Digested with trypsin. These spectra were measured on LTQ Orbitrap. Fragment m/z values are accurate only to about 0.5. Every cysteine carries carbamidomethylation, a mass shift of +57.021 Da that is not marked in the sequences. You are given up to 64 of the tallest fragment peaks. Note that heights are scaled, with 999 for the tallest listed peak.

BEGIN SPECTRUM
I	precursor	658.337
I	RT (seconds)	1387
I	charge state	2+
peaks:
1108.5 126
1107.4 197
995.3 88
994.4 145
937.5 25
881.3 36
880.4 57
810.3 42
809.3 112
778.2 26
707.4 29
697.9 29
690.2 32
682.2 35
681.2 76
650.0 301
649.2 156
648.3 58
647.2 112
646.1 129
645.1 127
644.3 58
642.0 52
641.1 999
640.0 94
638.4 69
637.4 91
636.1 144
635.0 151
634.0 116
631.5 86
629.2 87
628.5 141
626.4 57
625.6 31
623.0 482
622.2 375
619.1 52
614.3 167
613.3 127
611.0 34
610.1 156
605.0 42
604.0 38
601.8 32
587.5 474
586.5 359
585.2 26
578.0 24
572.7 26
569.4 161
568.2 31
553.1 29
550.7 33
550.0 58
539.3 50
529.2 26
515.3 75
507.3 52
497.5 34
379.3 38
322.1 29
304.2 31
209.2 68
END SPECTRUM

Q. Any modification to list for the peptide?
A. Yes, the peptide is modified: a heavy SILAC label on R12.

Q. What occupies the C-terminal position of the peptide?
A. R (arginine).

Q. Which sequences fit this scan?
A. AHLNAQAACTPR(+6.02) (0.99)

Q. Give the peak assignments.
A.
379.3,y3
539.3,y4
610.1,y5
681.2,y6
809.3,y7
880.4,y8
994.4,y9
1107.4,y10
623.0,y11 2+
322.1,b3
507.3,b5
635.0,b6
937.5,b9
304.2,b3-H2O
649.2,prec-H2O 2+
650.0,prec-NH3 2+
611.0,y5 isotope
682.2,y6 isotope
810.3,y7 isotope
881.3,y8 isotope
995.3,y9 isotope
1108.5,y10 isotope